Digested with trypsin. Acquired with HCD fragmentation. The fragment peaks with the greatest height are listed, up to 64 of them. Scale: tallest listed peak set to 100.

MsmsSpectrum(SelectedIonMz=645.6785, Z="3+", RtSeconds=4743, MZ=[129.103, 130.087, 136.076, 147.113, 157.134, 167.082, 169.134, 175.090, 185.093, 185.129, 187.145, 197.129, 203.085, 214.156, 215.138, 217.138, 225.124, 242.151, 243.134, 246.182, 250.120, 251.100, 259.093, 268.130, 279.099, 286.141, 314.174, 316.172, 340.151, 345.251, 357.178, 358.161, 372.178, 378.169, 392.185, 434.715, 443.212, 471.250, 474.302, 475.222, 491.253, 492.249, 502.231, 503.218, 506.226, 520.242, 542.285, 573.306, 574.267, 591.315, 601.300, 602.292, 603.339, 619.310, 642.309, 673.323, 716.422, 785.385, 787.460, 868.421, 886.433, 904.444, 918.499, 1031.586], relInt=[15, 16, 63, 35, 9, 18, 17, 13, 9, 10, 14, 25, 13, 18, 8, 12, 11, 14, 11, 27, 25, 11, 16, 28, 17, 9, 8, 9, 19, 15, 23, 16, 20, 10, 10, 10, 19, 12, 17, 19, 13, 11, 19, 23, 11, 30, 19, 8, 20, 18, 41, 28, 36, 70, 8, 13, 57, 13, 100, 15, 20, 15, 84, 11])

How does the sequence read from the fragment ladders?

Converting the precursor at m/z 645.6785 (3+) to neutral mass gives 1934.014 Da.

The y ions, taken from the C-terminus, build up from water plus a proton (19.018):
y1 147.113: +128.095 = K
y2 246.182: +99.069 = V
y3 345.251: +99.069 = V
y5 603.339: +258.088 = maybe E + E
y6 716.422: +113.083 = L/I
y7 787.460: +71.038 = A
y8 918.499: +131.039 = M
y9 1031.586: +113.087 = L/I
Delta (MH+ - last y): 903.43 = an unresolved gap

b ions in order from the N-terminus, measured from a proton (1.007):
b2 242.151: +241.144 = a mass that would fit L/I + Q
b3 357.178: +115.027 = D
b4 520.242: +163.064 = Y
b5 619.310: +99.068 = V
b? 904.444: +285.134 = a mass that would fit E + R, or V + W

Putting the steps together: [241.144]DYV[285.134]LMAL[258.088]VVK. This is not a full sequence. I and L are not distinguished.

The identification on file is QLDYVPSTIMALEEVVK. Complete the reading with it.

241.144 = QL (calculated 241.143)
285.134 = PST (calculated 285.132)
258.088 = EE (calculated 258.085)
The whole peptide comes to 1934.007 Da, against 1934.014 measured.

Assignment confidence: 99%
Peaks accounted for: 147.113 (y1); 246.182 (y2); 345.251 (y3); 603.339 (y5); 716.422 (y6); 787.460 (y7); 918.499 (y8); 1031.586 (y9); 242.151 (b2); 357.178 (b3); 520.242 (b4); 619.310 (b5); 904.444 (b8); 129.103 (y1-H2O); 130.087 (y1-NH3); 225.124 (b2-NH3); 340.151 (b3-NH3); 502.231 (b4-H2O); 503.218 (b4-NH3); 601.300 (b5-H2O); 785.385 (b7-H2O); 886.433 (b8-H2O); 214.156 (a2); 492.249 (a4); 591.315 (a5); 157.134 (internal AL-CO); 167.082 (internal PS-H2O); 169.134 (internal VP-CO); 175.090 (internal MA-CO); 185.093 (internal PS); 185.129 (internal AL); 187.145 (internal TI-CO); 197.129 (internal VP); 203.085 (internal MA); 215.138 (internal TI); 243.134 (internal LE); 259.093 (internal EE); 268.130 (internal PST-H2O); 279.099 (internal DY); 286.141 (internal PST); 314.174 (internal ALE); 316.172 (internal IMA); 358.161 (internal EEV); 372.178 (internal LEE); 378.169 (internal DYV); 392.185 (internal LDY); 471.250 (internal LEEV); 475.222 (internal DYVP); 491.253 (internal LDYV); 136.076 (immonium Y)